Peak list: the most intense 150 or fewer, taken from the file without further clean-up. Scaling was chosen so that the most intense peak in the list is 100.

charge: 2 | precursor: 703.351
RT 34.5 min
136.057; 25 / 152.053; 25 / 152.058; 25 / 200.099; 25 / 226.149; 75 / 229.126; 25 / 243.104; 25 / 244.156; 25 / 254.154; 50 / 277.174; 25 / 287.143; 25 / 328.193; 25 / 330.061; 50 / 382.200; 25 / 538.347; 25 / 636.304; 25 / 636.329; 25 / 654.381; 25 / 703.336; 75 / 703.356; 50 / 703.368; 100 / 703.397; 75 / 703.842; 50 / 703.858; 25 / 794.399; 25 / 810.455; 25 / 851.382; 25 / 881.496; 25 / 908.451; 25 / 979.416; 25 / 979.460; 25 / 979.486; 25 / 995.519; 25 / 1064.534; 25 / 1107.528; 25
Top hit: IGGAGAAGGSAPKS[+79.9663]PK
Match probability: 85%
Could also be: none
Mods: phosphorylation on S14 | Theoretical neutral mass: 1404.6762 Da | Source protein: Phototropin (PHOT, Q8LPD9) | Location: 564-579 | Protein's organism: Chlamydomonas reinhardtii
Peak identities:
- 636.304: y5
- 810.455: y9-H3PO4
- 881.496: y10-H3PO4
- 979.460: y10
- 995.519: b13
- 1064.534: b14-H3PO4
- 1107.528: y12

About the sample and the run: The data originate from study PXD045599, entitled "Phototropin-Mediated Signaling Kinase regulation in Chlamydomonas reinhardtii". Species: Chlamydomonas reinhardtii. Phosphoproteomics of Chlamydomonas reinhardtii wild type and phototropin mutant cells to find kinases in the phototropin signaling pathway. Cells were dark acclimated and then exposed to blue light. The proteins were cleaved with trypsin. Source instrument: TripleTOF 5600.